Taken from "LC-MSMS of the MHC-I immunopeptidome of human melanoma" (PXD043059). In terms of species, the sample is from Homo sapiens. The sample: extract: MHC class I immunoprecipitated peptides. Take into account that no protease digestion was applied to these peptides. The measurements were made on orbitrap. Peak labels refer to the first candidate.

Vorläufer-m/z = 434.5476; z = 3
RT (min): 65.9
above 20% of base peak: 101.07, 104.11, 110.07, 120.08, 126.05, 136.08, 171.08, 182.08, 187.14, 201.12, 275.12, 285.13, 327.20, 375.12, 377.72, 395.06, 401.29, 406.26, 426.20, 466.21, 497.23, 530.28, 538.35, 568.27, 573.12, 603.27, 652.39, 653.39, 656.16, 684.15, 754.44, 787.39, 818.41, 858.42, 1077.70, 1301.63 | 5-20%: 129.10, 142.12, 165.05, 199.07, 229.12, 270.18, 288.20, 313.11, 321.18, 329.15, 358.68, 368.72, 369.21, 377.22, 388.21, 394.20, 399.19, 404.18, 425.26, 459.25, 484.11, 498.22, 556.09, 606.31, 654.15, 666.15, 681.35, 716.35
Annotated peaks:
182.08  y1 +Y
329.15  y2 +F
466.21  y3 +H
603.27  y4 +H
716.35  y5 +L
358.68  y5 2+
787.39  y6 +A
394.20  y6 2+
858.42  y7 +A
199.07  b2-NH3
313.11  b3-H2O
426.20  b4-H2O
497.23  b5-H2O
498.22  b5-NH3
568.27  b6-H2O
818.41  b8-H2O
101.07  a1
1301.63  p
388.21  internal LHH
459.25  internal ALHH
110.07  imm. H
120.08  imm. F
136.08  imm. Y
Leading candidate: QSDIAALHHFY (0.99)
Elemental formula: C60H84N16O17 | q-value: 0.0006 | Taxon: Homo sapiens | Observed mass: 1300.621 Da | Residues whose order the peaks leave open: Q1-I4